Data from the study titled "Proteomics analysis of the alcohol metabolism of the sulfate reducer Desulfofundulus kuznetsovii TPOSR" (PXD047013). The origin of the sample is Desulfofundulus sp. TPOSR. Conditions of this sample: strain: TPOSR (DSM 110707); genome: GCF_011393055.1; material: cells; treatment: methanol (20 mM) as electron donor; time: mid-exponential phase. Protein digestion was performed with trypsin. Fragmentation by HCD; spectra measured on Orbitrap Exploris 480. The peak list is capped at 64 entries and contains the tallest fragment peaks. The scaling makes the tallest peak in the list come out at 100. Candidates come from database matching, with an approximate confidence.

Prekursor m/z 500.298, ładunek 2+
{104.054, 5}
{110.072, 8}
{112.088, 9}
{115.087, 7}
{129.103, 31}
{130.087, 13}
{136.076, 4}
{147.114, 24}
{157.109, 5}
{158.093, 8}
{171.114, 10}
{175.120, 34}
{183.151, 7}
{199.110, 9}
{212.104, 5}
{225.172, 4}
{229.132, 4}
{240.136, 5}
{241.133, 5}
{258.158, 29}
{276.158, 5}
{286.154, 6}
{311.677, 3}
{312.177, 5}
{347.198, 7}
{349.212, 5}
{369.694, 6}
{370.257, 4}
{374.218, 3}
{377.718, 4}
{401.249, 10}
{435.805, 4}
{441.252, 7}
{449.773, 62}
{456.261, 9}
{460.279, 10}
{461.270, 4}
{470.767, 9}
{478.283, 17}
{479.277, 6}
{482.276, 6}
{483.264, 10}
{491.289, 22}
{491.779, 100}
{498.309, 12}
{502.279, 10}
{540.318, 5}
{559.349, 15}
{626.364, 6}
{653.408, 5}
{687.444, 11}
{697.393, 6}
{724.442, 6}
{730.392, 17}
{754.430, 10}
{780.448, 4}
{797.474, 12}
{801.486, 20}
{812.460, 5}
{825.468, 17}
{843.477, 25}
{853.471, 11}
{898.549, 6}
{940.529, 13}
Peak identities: y1 +K at 147.114; y2 +E at 276.158; y3 +A at 347.198; y4 +I at 460.279; y5 +V at 559.349; y6 +K at 687.444; y7 +N at 801.486; y7++ at 401.249; y8 +P at 898.549; y8++ at 449.773; b2 +TP at 199.110; b4 +NK at 441.252; b5 +V at 540.318; b6 +I at 653.408; b7 +A at 724.442; b8 +E at 853.471; y1-H2O at 129.103; y1-NH3 at 130.087; a2 at 171.114; parent-H2O++ at 491.289; parent-NH3++ at 491.779; int PN at 212.104
Top hit: TPNKVIAEK (0.99)
Explained intensity: 52%
Bonds covered: 8 of 8
Protein match: CBS domain-containing protein (SAMN02745219_00019, A0A1M6A5Q1)
Location: 63-71
Measured neutral mass: 998.581 Da
Order not fixed by the main ion series: none